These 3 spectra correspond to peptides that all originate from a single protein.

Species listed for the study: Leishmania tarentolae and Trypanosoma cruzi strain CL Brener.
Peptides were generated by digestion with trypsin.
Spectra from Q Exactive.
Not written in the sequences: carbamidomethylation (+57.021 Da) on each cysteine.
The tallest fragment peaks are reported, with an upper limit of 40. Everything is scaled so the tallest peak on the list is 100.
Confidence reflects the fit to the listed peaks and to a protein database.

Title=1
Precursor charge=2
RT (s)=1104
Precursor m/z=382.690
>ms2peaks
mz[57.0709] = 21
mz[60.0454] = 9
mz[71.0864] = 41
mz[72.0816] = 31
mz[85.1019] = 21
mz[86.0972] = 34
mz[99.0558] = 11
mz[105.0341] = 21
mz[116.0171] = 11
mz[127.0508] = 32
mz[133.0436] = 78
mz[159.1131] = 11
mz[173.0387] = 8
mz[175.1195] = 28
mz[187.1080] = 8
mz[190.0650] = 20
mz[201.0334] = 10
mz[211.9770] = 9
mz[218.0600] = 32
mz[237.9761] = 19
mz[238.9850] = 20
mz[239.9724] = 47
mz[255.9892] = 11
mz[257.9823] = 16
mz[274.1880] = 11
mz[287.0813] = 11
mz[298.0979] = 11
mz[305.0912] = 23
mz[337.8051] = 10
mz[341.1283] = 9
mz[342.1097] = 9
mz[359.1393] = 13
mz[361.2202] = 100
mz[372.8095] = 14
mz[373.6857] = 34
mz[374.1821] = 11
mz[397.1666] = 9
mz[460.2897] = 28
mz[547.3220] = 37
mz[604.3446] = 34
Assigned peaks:
m/z 175.1195: y1
m/z 274.1880: y2
m/z 361.2202: y3
m/z 460.2897: y4
m/z 547.3220: y5
m/z 604.3446: y6
m/z 218.0600: b2
m/z 305.0912: b3
m/z 287.0813: b3-H2O
m/z 133.0436: a1
m/z 190.0650: a2
m/z 373.6857: p-H2O++
m/z 159.1131: internal SV-CO
m/z 187.1080: internal SV
m/z 60.0454: Imm-S
m/z 72.0816: Imm-V
Interpretation: CGSVSVR (confident)

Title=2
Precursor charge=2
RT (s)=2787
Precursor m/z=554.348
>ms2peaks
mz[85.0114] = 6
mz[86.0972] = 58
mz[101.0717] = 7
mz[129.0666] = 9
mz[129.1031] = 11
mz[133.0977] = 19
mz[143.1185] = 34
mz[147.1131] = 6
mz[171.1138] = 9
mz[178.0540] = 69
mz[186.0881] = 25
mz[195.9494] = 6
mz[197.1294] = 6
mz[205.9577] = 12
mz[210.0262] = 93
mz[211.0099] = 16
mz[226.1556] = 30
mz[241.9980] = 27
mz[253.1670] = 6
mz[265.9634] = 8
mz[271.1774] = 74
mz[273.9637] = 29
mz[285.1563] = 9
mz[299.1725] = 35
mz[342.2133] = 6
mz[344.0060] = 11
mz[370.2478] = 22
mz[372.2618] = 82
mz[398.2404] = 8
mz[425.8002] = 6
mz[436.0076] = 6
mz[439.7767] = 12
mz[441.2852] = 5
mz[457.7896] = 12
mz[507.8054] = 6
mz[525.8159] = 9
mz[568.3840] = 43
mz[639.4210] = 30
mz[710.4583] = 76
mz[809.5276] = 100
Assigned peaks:
m/z 147.1131: y1
m/z 372.2618: y3
m/z 568.3840: y5
m/z 639.4210: y6
m/z 710.4583: y7
m/z 809.5276: y8
m/z 129.0666: b2
m/z 186.0881: b3
m/z 299.1725: b4
m/z 398.2404: b5
m/z 129.1031: y1-H2O
m/z 101.0717: a2
m/z 271.1774: a4
m/z 370.2478: a5
m/z 143.1185: internal GI-CO
m/z 171.1138: internal GI
m/z 197.1294: internal PV
m/z 226.1556: internal PK
m/z 86.0972: Imm-L/I
Interpretation: GAGIVAAPVPKK (confident)

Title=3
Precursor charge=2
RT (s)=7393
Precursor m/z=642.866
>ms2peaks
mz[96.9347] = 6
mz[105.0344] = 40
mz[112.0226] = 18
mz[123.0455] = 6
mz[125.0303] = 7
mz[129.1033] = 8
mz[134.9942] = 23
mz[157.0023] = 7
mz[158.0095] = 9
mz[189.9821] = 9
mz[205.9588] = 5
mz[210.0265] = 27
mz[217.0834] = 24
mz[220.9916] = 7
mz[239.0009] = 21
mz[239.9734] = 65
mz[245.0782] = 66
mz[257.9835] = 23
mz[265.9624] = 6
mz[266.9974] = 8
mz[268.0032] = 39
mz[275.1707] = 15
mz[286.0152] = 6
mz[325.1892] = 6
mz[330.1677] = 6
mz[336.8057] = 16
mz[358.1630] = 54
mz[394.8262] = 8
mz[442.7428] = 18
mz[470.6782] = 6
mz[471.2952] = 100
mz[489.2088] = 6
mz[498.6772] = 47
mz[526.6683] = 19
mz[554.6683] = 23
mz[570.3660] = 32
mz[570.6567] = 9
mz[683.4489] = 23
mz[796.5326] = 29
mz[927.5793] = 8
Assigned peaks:
m/z 275.1707: y2
m/z 471.2952: y4
m/z 570.3660: y5
m/z 683.4489: y6
m/z 796.5326: y7
m/z 927.5793: y8
m/z 245.0782: b2
m/z 358.1630: b3
m/z 489.2088: b4
m/z 129.1033: y1-H2O
m/z 217.0834: a2
m/z 330.1677: a3
m/z 325.1892: internal PVQ
Interpretation: DELMLIVPVQK (confident)

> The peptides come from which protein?
Small ribosomal subunit protein uS5 (Tc00.1047053503833.40, Q4DIZ9, Trypanosoma cruzi).

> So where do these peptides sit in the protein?
DELMLIVPVQK (85-95), CGSVSVR (169-175), GAGIVAAPVPKK (182-193).

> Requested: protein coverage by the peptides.
Coverage 11% (30/263 residues).